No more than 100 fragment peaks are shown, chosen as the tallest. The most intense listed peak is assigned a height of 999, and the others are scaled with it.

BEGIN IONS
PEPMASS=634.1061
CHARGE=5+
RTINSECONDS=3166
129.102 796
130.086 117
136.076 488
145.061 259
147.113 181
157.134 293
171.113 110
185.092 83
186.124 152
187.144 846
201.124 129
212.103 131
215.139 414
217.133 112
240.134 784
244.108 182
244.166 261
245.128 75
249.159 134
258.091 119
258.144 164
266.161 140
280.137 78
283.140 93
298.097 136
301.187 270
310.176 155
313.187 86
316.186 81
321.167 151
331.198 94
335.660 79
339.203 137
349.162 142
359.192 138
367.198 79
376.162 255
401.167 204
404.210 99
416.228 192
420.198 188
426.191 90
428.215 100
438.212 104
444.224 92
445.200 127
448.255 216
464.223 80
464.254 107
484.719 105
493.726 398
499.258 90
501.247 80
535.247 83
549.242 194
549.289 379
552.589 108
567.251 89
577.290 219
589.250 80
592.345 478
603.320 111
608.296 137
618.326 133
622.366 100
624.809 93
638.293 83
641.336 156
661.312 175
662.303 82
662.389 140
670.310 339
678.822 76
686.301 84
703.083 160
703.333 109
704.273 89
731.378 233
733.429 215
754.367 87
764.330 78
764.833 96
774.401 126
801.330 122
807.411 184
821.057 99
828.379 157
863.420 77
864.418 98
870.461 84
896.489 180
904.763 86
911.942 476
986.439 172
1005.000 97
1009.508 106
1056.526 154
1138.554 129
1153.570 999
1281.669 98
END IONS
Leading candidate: (+43.01)-TLTPGGHAEHDGKPFC(+57.02)HKPC(+57.02)YATLFGPK (prob. 0.99)
Formula: C141H208N40O40S2
Calculated monoisotopic mass: 3165.4913 Da
Error: +0.9 ppm
Matched intensity: 43%
Cleavages seen: 15 of 27
Source protein: Cysteine-rich protein 2 (CRIP2, P52943)
Organism: Homo sapiens
Observed mass: 3165.494 Da
Fragment matches:
| m/z | ion |
|---|---|
| 1153.570 | y10+ |
| 129.102 | y1-H2O+ |
| 240.134 | b2-H2O+ |
| 136.076 | Imm-Y |
| 911.942 | y15++ |
| 670.310 | internal PFC(+57.02)HK |
| 301.187 | y3+ |
| 244.166 | y2+ |
| 145.061 | b1+ |
| 577.290 | y10++ |
| 448.255 | y4+ |
| 733.429 | y7+ |
| 549.242 | internal PGGHAE |
| 420.198 | internal PGGHA |
| 147.113 | y1+ |
| 896.489 | y8+ |
| 258.144 | b2+ |
| 641.336 | y11++ |
| 1056.526 | y9+ |
| 349.162 | internal PGGH |
| 662.389 | y6+ |
| 359.192 | b3+ |
| 608.296 | y15+++ |
| 212.103 | internal PGG |
| 130.086 | y1-NH3+ |
| 438.212 | internal HDGK |
| 1281.669 | y11+ |
| 331.198 | a3+ |
| 426.191 | internal C(+57.02)HK |
| 863.420 | y14++ |

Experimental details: The sample was obtained from Homo sapiens. Sample details: clinical group: histologically normal; time: fetal; material: heart; extract: basic reversed-phase peptide fractionation; method: basic reversed-phase fractionation, LTQ Orbitrap Elite; fraction: 22. Proteins were proteolysed with trypsin. Frag. method: HCD.